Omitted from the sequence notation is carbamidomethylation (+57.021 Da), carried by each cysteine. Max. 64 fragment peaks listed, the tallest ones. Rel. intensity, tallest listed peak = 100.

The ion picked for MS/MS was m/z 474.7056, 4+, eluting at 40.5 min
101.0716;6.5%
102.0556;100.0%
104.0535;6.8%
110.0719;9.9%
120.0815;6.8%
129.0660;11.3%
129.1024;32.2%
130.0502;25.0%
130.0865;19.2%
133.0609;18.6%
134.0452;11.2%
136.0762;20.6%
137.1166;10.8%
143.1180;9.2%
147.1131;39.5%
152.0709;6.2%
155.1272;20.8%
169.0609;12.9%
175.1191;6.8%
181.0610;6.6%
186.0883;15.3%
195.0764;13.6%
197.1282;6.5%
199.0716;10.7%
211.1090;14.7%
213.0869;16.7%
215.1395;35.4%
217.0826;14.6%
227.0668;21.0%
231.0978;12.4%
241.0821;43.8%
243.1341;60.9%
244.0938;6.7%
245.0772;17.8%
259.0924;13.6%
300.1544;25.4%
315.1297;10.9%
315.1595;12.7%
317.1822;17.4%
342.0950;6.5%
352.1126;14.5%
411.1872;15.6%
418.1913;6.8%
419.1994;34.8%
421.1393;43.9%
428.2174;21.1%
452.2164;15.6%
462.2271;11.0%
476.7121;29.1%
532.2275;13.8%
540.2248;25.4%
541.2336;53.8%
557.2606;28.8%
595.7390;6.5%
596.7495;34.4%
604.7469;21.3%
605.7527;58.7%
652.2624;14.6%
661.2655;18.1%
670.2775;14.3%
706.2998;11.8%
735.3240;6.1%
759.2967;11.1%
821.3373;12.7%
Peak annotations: y1 +K (147.1131), y4 +SSM (452.2164), y7^2 +NRD (419.1994), y8^2 +D (476.7121), y9^2 +E (541.2336), y10^2 +E (605.7527), y11^2 +E (670.2775), b2 +LE (243.1341), b3 +G (300.1544), b4 +Q (428.2174), b5 +E (557.2606), y1-H2O (129.1024), y1-NH3 (130.0865), y9-H2O^2 (532.2275), y10-H2O^2 (596.7495), y11-H2O^2 (661.2655), b4-NH3 (411.1872), b5-NH3 (540.2248), a2 (215.1395), internal-GQ (186.0883), internal-ED-CO (217.0826), internal-ED-H2O (227.0668), internal-EE-CO (231.0978), internal-EE-H2O (241.0821), internal-ED (245.0772), internal-EE (259.0924), internal-EGQ (315.1297), internal-DSSM (421.1393), Q immonium (101.0716), E immonium (102.0556), M immonium (104.0535)
Hits: {"LEGQEEEEDNRDSSMK": 0.99}
Mass error: +4.3 ppm
Share of listed intensity explained: 69%
Protein: Chromogranin-A (CHGA, P10645)
Taxon: Homo sapiens

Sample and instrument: The analysed material came from Homo sapiens. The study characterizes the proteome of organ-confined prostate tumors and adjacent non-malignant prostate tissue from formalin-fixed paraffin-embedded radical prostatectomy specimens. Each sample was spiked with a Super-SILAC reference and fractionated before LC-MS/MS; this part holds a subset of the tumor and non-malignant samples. Sample details: material: prostate tissue (FFPE radical prostatectomy); extract: whole cell protein extract, SAX fractionated; method: Super-SILAC spike-in reference, Q Exactive. Proteins were cut into peptides with trypsin. The spectra were recorded with HCD fragmentation.